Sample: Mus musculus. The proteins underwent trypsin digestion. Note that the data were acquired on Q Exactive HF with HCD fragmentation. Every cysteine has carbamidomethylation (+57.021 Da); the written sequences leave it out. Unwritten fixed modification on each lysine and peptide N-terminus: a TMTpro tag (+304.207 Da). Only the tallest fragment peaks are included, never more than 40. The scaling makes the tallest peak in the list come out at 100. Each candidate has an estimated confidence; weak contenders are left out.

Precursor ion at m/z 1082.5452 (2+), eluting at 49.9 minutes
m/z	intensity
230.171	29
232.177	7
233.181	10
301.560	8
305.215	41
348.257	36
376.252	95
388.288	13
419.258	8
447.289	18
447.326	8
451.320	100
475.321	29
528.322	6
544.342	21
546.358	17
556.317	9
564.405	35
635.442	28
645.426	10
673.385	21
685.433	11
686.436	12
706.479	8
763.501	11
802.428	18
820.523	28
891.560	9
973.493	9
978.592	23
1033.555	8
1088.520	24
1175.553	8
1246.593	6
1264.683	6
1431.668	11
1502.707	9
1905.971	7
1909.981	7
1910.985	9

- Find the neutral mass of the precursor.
  Applying (m/z − 1.00728) × 2 yields 2163.076 Da.

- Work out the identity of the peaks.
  {"451.32": "y1", "564.41": "y2", "635.44": "y3", "706.48": "y4", "763.50": "y5", "820.52": "y6", "891.56": "y7", "978.59": "y8", "1264.68": "y11", "376.25": "b1", "475.32": "b2", "544.34": "b3-H3PO4", "673.39": "b4-H3PO4", "802.43": "b5-H3PO4", "973.49": "b7-H3PO4", "1088.52": "b8-H3PO4", "1175.55": "b9-H3PO4", "1246.59": "b10-H3PO4", "1431.67": "b13-H3PO4", "1502.71": "b14-H3PO4", "348.26": "a1", "447.33": "a2", "1033.56": "parent-H3PO4++", "305.22": "whole tag"}

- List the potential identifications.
  AVS(ph)EEGNDSAGGAALK
How sure: 99%

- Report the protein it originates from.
  Phosphodiesterase (Pde4d, E9PVU7), residues 12 to 27.

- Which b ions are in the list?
  b1 and b2.

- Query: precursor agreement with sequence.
  Theoretical m/z 1082.5426; mass error +2.4 ppm.

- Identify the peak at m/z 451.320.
  At m/z 451.320: y1, corresponding to the last residue (K), charge 1+.